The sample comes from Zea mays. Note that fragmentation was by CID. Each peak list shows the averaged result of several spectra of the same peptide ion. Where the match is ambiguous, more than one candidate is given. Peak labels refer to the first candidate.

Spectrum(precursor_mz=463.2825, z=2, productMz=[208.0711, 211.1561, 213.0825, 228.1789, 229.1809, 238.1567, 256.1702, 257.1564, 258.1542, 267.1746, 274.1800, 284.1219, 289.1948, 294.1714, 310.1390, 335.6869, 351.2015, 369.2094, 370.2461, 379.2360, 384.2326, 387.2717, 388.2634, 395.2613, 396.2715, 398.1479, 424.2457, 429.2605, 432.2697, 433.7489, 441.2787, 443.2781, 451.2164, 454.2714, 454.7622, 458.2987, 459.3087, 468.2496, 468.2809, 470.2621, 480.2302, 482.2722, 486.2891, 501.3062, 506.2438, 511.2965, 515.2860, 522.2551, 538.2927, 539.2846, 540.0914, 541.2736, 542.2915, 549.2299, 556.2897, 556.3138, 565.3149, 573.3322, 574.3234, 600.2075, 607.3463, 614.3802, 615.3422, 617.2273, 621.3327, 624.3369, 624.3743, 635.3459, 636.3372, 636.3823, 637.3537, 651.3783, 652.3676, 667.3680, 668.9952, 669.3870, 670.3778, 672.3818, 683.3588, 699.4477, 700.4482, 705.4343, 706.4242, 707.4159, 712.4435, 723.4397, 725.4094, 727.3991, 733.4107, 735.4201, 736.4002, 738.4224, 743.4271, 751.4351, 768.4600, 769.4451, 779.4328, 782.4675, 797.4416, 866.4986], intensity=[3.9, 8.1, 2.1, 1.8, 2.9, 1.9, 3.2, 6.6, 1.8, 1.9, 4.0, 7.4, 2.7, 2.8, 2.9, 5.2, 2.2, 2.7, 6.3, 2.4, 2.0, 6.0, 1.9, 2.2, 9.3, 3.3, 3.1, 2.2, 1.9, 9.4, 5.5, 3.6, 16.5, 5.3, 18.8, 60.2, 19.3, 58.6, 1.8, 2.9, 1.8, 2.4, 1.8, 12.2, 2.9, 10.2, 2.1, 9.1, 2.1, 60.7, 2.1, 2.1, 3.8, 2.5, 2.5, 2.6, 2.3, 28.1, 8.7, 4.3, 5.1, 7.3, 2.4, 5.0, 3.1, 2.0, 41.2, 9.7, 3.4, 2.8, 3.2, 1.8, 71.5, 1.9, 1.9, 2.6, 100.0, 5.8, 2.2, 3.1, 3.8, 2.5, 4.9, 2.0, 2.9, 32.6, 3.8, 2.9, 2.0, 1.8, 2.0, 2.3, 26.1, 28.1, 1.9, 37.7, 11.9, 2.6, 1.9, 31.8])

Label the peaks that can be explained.
274.1800 y2 +VR | 387.2717 y3 +I | 458.2987 y4 +A | 573.3322 y5 +D | 670.3778 y6 +P | 335.6869 y6^2+ | 769.4451 y7 +V | 256.1702 b2 +RV | 468.2496 b4 +PD | 539.2846 b5 +A | 652.3676 b6 +I | 751.4351 b7 +V | 257.1564 y2-NH3 | 370.2461 y3-NH3 | 441.2787 y4-NH3 | 556.2897 y5-NH3 | 238.1567 b2-H2O | 451.2164 b4-NH3 | 522.2551 b5-NH3 | 635.3459 b6-NH3 | 733.4107 b7-H2O | 228.1789 a2 | 511.2965 a5 | 624.3743 a6 | 723.4397 a7 | 454.2714 parent-H2O^2+ | 454.7622 parent-NH3^2+ | 213.0825 internal PD | 284.1219 internal PDA | 459.3087 y4 isotope

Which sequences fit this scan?
#1 RVPDAIVR (confident, 99%)

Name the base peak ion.
m/z 670.3778 is y6: the last 6 residues (PDAIVR), charge 1+.

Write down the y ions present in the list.
y2, y3, y4, y5, y6 and y7.